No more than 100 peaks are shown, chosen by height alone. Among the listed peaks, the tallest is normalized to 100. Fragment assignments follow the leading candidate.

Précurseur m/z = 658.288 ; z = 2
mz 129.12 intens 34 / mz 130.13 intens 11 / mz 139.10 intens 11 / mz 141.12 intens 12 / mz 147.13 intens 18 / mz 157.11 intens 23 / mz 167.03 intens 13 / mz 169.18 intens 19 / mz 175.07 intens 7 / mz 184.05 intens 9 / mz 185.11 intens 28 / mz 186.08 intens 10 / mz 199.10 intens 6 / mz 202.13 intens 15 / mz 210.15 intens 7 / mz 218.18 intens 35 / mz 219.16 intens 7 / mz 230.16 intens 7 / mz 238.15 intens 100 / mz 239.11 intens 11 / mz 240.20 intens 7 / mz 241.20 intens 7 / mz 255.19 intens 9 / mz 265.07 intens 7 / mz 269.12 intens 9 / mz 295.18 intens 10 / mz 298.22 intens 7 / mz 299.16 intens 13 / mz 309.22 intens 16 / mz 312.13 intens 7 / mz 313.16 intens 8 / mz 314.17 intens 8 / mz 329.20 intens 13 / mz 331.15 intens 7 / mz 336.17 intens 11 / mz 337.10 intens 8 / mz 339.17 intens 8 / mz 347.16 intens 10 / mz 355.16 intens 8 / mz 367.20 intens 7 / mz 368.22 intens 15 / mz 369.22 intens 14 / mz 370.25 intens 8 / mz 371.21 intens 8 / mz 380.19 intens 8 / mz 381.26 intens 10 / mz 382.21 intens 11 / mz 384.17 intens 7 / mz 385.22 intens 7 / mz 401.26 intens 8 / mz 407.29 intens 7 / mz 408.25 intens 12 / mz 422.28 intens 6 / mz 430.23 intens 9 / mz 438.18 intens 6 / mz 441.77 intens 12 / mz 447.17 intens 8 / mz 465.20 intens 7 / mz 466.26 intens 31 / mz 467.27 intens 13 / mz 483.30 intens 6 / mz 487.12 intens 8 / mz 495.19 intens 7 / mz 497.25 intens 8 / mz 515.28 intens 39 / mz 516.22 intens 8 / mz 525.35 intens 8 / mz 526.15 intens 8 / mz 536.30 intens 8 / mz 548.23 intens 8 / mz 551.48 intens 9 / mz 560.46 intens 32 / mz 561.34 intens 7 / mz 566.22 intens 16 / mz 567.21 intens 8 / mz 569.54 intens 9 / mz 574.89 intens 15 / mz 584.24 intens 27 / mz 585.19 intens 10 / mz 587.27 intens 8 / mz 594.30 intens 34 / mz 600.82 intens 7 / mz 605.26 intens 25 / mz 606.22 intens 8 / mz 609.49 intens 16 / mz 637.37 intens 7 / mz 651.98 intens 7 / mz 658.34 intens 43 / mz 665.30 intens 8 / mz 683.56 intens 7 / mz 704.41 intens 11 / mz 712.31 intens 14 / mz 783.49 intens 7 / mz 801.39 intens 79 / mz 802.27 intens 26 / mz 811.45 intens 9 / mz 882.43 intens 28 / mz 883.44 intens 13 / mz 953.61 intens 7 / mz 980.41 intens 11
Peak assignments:
ion	m/z
y1 +K	147.13
y2 +A	218.18
y3 +E	347.16
y5 +PA	515.28
y9	980.41
y11^2+ +PA	574.89
b2 +S[+79.9663]P	265.07
b3 +A	336.17
b4 +A	407.29
b7 +VKS[+79.9663]	801.39
y1-H2O	129.12
y3-H2O	329.20
y5-H2O	497.25
y6-H3PO4	584.24
y6-NH3	665.30
y7-H3PO4	712.31
y8-H3PO4	811.45
y9-H3PO4	882.43
y10-H3PO4	953.61
b2-H3PO4	167.03
b3-H3PO4	238.15
b4-H3PO4	309.22
b5-H3PO4	408.25
b6-H3PO4	536.30
precursor-H3PO4^2+	609.49
y5 isotope	516.22
y6-H3PO4 isotope	585.19
b7 isotope	802.27
y9-H3PO4 isotope	883.44
Peptide matches:
1. S[+79.9663]PAAVKS[+79.9663]PAEAK, probability 99%
Modified residues: phosphorylation on S1 and phosphorylation on S7
Formula: C50H88N14O23P2
Theoretical neutral mass: 1314.5622 Da
From protein: Neurofilament heavy polypeptide (Nefh, P19246)
Residues: 721-732
Residues the ladder does not order: V5-S7, P8-A9

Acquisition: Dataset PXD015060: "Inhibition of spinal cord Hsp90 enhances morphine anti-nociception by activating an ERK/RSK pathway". The sample under study is from Mus musculus. The sample: material: spinal cord lysate; extract: SDS-PAGE gel slice, in-gel trypsin digest. Data acquired on Orbitrap Fusion Lumos. Fragment m/z values are accurate only to about 0.5.